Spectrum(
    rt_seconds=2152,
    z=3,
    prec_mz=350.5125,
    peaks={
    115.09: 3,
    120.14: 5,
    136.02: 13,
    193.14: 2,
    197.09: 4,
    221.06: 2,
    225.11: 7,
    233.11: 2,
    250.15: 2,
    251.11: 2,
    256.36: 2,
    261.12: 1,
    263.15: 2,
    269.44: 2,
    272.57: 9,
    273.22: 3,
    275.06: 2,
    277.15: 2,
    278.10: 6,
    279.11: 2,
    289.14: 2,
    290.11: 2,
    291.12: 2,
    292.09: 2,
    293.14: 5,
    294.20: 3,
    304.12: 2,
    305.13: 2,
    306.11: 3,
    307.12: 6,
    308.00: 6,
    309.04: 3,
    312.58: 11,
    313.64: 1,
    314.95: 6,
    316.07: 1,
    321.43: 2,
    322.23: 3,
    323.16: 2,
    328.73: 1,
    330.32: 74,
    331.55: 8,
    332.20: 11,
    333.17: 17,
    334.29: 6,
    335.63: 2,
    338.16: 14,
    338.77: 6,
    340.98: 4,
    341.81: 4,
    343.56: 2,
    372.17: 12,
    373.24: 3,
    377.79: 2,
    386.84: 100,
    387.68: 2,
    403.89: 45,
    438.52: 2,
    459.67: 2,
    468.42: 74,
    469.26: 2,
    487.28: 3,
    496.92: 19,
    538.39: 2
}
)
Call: GGYPHFMLK
Match confidence: 99%
Modifications: none; Formula: C50H72N12O11S; Calculated monoisotopic mass: 1048.5164 Da; Intensity explained: 58%; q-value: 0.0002; Residues the ladder does not order: M7-K9
Identified fragments:
b2 115.09
imm F 120.14
imm Y 136.02
b3 278.10
y7(3+) 312.58
b6(2+) 330.32
y5(2+) 338.16
y6(2+) 386.84
y7(2+) 468.42
y8(2+) 496.92
y4 538.39

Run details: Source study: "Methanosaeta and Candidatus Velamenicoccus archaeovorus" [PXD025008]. The sample: run type: fraction series; organism: Methanosaeta and Candidatus Velamenicoccus archaeovorus (enrichment culture); material: cells; medium: methanogenic medium with limonene as carbon source; extract: 10 000 S pellet (10kS cells); fraction: gel slice 02. The sample was digested using trypsin. The measurements used LTQ Orbitrap Velos as the mass spectrometer and CID for fragmentation. Fragment m/z values are accurate only to about 0.5.